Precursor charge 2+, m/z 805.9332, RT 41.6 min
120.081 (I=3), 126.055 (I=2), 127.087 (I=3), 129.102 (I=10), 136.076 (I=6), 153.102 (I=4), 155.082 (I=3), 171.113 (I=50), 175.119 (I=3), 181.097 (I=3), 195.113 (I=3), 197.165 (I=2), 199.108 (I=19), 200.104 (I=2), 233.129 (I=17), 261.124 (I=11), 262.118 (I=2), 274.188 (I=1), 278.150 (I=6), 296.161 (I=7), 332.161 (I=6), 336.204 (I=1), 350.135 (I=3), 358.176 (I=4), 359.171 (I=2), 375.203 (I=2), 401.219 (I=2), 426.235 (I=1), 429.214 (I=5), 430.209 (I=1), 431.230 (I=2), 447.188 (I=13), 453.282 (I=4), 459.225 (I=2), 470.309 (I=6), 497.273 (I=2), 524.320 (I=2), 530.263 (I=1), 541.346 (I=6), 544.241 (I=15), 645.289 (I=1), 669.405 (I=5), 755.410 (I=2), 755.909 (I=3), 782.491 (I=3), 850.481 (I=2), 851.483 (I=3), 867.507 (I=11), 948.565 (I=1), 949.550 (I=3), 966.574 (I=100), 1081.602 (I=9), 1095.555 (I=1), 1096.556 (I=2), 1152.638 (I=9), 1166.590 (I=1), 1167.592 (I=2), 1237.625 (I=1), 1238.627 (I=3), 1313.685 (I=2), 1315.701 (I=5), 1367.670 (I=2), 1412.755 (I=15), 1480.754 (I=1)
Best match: TPPYADPSLQAPVRV - confident
Calculated monoisotopic mass: 1609.8464 Da | Precursor error: +3.4 ppm | Explained intensity: 83% | Observed mass: 1609.852 Da
Identified fragments:
136.08 → imm Y
171.11 → a_2
181.10 → b_2-H2O
195.11 → int(PP)
199.11 → b_2
200.10 → int(QA)
233.13 → int(PY-CO)
261.12 → int(PY)
274.19 → y_2
278.15 → b_3-H2O
296.16 → b_3
332.16 → int(PYA)
350.14 → int(YAD)
358.18 → int(PPY)
426.24 → int(PSLQ)
429.21 → int(PPYA)
431.23 → a_4
447.19 → int(PYAD)
453.28 → y_4-NH3
459.23 → b_4
470.31 → y_4
497.27 → int(PSLQA)
524.32 → y_5-NH3
530.26 → b_5
541.35 → y_5
544.24 → int(PPYAD)
645.29 → b_6
669.41 → y_6
755.41 → y_14++
755.91 → y_14++ isotope
782.49 → y_7
948.57 → y_9-H2O
949.55 → y_9-NH3
966.57 → y_9
1081.60 → y_10
1152.64 → y_11
1315.70 → y_12
1412.76 → y_13

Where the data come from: The sample comes from Homo sapiens. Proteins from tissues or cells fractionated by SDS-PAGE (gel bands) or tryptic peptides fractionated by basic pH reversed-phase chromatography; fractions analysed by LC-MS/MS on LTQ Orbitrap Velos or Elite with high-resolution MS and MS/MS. Conditions of this sample: clinical group: histologically normal; time: adult; material: CD4+ T cells; extract: basic reversed-phase peptide fractionation; method: basic reversed-phase fractionation, LTQ Orbitrap Velos; fraction: 06. Fragmentation | HCD.